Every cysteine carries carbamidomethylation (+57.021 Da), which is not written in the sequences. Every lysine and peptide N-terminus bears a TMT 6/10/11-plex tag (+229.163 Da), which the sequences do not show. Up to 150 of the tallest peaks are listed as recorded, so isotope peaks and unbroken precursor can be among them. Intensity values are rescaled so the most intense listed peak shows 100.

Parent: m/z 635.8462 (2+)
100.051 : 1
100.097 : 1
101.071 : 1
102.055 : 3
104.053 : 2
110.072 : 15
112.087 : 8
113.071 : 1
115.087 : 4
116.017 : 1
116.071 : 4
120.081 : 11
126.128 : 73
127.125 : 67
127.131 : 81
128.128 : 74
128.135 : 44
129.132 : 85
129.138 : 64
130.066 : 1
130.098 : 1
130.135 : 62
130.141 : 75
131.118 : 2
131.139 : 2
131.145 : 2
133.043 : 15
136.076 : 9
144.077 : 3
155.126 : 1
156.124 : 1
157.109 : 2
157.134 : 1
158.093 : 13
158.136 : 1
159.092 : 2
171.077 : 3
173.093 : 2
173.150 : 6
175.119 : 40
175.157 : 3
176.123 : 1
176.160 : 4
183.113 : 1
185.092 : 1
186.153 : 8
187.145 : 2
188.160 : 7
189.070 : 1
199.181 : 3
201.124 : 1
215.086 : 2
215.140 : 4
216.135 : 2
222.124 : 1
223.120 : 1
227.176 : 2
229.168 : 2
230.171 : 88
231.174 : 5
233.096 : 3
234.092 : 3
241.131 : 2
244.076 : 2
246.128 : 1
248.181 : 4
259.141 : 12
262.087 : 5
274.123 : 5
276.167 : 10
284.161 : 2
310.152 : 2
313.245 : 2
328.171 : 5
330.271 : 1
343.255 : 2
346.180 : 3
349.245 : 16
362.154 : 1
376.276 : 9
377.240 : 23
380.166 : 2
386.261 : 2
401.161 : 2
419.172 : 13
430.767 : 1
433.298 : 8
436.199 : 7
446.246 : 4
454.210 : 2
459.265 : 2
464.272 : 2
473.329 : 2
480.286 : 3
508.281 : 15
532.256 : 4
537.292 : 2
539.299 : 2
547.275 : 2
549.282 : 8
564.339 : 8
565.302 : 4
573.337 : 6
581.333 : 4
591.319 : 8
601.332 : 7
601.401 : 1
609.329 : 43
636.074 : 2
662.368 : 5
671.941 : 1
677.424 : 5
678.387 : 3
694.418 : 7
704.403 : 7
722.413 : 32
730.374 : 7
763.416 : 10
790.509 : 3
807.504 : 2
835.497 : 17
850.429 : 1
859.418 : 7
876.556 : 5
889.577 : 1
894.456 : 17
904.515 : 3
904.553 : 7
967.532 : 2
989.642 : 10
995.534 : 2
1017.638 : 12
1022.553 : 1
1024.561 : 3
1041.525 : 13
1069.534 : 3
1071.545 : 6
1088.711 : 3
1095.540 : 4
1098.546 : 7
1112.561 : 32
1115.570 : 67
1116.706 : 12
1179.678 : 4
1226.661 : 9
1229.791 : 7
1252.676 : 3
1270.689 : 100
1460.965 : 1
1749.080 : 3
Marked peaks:
- 104.053: immonium M
- 112.087: immonium R-17
- 120.081: immonium F
- 126.128: tag reporter
- 127.125: tag reporter
- 127.131: tag reporter
- 128.128: tag reporter
- 128.135: tag reporter
- 129.132: tag reporter
- 129.138: tag reporter
- 130.135: tag reporter
- 130.141: tag reporter
- 131.139: tag reporter
- 131.145: tag reporter
- 133.043: immonium C(cam)
- 157.109: y1-18
- 158.093: y1-17
- 175.119: y1
- 176.123: y1 M+1
- 230.171: whole tag
- 231.174: whole tag M+1
- 259.141: y2-17
- 276.167: y2
- 328.171: int MTI-18
- 346.180: int MTI
- 349.245: a1
- 377.240: b1
- 419.172: y3-17
- 436.199: y3
- 459.265: int MTIL
- 480.286: a2
- 508.281: b2
- 532.256: y4-17
- 549.282: y4
- 581.333: a3
- 591.319: b3-18
- 609.329: b3
- 662.368: y5
- 694.418: a4
- 704.403: b4-18
- 722.413: b4
- 763.416: y6
- 807.504: a5
- 835.497: b5
- 894.456: y7
- 967.532: a6
- 995.534: b6
- 1270.689: p
Likeliest peptide: FMTILCTR
Reliability: confident, 99%
Molecular formula: C53[13C]4H96N13[15N]O14S2
Theoretical neutral mass: 1269.6776 Da
Error: +0.2 ppm
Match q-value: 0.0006
Taxon: Homo sapiens

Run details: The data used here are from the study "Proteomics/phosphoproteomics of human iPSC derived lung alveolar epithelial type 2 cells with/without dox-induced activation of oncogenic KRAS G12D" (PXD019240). Species sampled: Homo sapiens. Sample conditions: strain: iPSC line with NKX2-1 GFP and SFTPC tdTomato reporters; material: iPSC-derived alveolar epithelial type 2 cells; genotype: doxycycline-inducible KRAS G12D in AAVS1; extract: whole proteome; tmt mix: doxycycline vs vehicle. The protease used was trypsin. Mass spectrometer: Q Exactive HF-X. Fragment peaks have been charge-reduced to 1+ wherever their charge could be determined.